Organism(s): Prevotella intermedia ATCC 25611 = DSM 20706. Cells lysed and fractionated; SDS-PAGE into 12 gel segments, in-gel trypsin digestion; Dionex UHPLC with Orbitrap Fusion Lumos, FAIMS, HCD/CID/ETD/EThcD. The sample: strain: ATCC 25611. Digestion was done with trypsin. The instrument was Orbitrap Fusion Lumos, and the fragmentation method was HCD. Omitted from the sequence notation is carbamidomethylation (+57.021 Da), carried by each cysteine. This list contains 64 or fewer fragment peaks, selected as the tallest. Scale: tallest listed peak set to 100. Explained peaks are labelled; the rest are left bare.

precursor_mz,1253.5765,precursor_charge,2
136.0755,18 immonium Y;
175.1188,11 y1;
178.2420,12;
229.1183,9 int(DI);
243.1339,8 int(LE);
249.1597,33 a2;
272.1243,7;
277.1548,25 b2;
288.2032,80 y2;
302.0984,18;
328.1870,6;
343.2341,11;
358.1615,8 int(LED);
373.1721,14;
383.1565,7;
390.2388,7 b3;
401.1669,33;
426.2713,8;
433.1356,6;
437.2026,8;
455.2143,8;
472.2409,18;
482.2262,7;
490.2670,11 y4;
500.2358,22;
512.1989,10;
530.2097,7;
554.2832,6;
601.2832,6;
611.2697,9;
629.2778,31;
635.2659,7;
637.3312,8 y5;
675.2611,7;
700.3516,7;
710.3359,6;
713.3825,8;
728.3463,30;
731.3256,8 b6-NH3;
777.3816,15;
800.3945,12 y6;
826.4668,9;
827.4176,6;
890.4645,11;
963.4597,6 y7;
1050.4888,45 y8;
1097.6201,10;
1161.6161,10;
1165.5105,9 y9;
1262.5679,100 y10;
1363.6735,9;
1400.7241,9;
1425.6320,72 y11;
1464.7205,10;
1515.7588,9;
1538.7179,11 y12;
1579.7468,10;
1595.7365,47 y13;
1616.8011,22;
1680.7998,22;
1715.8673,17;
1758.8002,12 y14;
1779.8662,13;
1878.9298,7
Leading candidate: YILEDNYGIYPDSYYFSDIR - 0.99
Mods: none | Molecular formula: C118H160N24O37 | Mass error: +0.3 ppm | Share of listed intensity explained: 52% | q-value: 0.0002 | Order not shown by the fragments: Y1-I2, E4-N6, S17-D18